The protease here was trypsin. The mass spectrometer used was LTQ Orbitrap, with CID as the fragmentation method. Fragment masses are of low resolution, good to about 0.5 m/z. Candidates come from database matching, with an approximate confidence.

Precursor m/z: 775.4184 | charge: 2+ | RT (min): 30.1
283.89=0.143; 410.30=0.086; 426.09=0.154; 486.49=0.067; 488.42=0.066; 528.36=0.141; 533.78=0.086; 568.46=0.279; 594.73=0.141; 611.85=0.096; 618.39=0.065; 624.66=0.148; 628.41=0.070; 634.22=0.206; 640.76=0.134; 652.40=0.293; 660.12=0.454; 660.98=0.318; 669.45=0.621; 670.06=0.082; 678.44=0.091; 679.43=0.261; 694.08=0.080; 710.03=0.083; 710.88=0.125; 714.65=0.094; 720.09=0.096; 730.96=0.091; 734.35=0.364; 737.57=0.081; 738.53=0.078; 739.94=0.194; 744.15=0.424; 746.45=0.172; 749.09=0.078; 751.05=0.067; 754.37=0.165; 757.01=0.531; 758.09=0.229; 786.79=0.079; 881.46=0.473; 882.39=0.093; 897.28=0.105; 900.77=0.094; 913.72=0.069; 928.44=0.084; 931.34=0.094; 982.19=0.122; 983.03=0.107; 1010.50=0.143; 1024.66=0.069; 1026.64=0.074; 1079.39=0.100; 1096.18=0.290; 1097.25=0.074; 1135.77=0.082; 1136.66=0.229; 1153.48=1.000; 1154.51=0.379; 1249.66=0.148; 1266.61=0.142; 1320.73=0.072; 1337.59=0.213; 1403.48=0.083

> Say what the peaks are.
734.35 [y7], 881.46 [y8], 1153.48 [y11], 1266.61 [y12], 1337.59 [y13], 568.46 [b6], 931.34 [b9], 1079.39 [y10-NH3], 1249.66 [y12-NH3], 1320.73 [y13-NH3], 652.40 [b7-NH3], 669.45 [b7 or y13(2+)], 882.39 [y8 isotope], 1154.51 [y11 isotope]

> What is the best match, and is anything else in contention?
IVAIGNTFDSNSIAK
Probability correct: 99%
Other possibilities: -

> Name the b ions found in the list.
b6 and b9.

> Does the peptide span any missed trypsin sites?
No missed sites.

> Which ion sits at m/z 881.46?
It is y8 at m/z 881.46: the last 8 residues (FDSNSIAK), charge 1+.